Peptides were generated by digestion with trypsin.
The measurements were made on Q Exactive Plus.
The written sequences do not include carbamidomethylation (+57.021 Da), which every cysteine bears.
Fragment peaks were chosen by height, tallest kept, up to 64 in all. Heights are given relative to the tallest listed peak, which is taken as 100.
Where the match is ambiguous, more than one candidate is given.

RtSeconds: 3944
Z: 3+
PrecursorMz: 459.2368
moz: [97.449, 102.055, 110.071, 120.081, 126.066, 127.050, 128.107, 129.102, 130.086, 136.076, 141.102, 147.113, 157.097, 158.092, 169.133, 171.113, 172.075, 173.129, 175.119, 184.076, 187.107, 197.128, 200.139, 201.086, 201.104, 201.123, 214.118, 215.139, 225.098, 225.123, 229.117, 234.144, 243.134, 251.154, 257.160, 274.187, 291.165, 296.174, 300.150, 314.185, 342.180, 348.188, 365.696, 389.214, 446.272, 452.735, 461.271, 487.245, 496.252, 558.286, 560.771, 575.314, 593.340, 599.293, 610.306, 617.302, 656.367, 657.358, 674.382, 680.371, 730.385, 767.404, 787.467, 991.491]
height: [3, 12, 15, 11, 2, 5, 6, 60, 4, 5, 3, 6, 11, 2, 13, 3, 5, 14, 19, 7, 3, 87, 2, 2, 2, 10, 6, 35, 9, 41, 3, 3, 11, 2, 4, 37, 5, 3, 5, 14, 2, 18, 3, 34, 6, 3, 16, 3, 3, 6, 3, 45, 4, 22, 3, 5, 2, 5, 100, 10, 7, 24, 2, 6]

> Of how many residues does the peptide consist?
13 residues long.

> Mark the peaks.
y(1) +R: 175.119
y(4) +GTL: 446.272
y(5) +F: 593.340
y(6) +S: 680.371
y(7) +S: 767.404
y(8)^2+ +H: 452.735
y(9) +S: 991.491
y(9)^2+: 496.252
y(10)^2+ +E: 560.771
y(11)^2+ +V: 610.306
b(2) +GV: 157.097
y(1)-17: 158.092
y(9)-18^2+: 487.245
a(2): 129.102
Imm-E: 102.055
Imm-H: 110.071
Imm-F: 120.081

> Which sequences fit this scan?
GVVESHSSFGTLR
Reliability: 0.99

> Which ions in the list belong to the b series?
b2.

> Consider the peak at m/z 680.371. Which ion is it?
The peak at m/z 680.371 is the ion y(6), which here means the last 6 residues (SFGTLR), charge 1+.